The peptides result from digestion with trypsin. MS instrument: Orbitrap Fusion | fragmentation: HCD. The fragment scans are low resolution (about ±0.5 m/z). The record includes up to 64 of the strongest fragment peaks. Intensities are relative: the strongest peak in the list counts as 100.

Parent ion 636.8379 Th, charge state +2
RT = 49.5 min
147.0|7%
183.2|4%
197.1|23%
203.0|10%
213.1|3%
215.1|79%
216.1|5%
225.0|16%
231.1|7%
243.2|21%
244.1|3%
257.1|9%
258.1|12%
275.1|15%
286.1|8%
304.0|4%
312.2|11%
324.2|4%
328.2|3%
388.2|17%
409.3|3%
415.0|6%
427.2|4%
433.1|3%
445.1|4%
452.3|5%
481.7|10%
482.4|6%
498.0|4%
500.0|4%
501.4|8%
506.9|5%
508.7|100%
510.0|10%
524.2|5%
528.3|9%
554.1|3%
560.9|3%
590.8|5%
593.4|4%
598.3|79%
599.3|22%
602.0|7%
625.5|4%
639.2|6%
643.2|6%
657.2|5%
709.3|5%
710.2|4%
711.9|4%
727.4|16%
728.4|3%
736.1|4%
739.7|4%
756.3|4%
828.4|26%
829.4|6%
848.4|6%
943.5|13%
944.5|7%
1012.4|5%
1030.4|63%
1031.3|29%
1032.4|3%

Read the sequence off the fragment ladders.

The precursor at m/z 636.8379 with charge 2+ has a neutral mass of 1271.661 Da.

Reading from the C-terminal end, the y series starts at water plus a proton (19.018):
y1 147.0: +128.0 = K/Q
y2 275.1: +128.1 = K/Q
y3 388.2: +113.1 = L/I
y4 501.4: +113.2 = L/I
y5 598.3: +96.9 = P
y6 727.4: +129.1 = E
y7 828.4: +101.0 = T
y8 943.5: +115.1 = D
y9 1030.4: +86.9 = S
From the last y ion to the intact peptide (MH+): 242.3 = a gap that could be E + L/I, or K/Q + N

Beginning at a proton (1.007), read the b ions from the N-terminus:
b2 243.2: +242.2 = a gap that could be E + L/I, or K/Q + N
b4 445.1: +201.9 = a gap that could be A + M, or D + S, or T + T

From these steps alone: [242.2]SDTEPLL(K/Q)(K/Q). Mass does not tell L from I, so L stands for either.

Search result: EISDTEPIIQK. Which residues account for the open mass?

Gap 242.2 -> EI (242.127)
Calculated mass 1271.661 Da; observed 1271.661 Da.

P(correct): 99%
Fragment matches: 147.0 = y(1), 215.1 = a(2), 225.0 = b(2)-H2O, 243.2 = b(2), 257.1 = y(2)-H2O, 258.1 = y(2)-NH3, 275.1 = y(2), 312.2 = b(3)-H2O, 388.2 = y(3), 427.2 = b(4)-H2O, 445.1 = b(4), 501.4 = y(4), 528.3 = b(5)-H2O, 598.3 = y(5), 599.3 = y(5) M+1, 657.2 = b(6)-H2O, 727.4 = y(6), 728.4 = y(6) M+1, 828.4 = y(7), 829.4 = y(7) M+1, 943.5 = y(8), 944.5 = y(8) M+1, 1012.4 = y(9)-H2O, 1030.4 = y(9), 1031.3 = y(9) M+1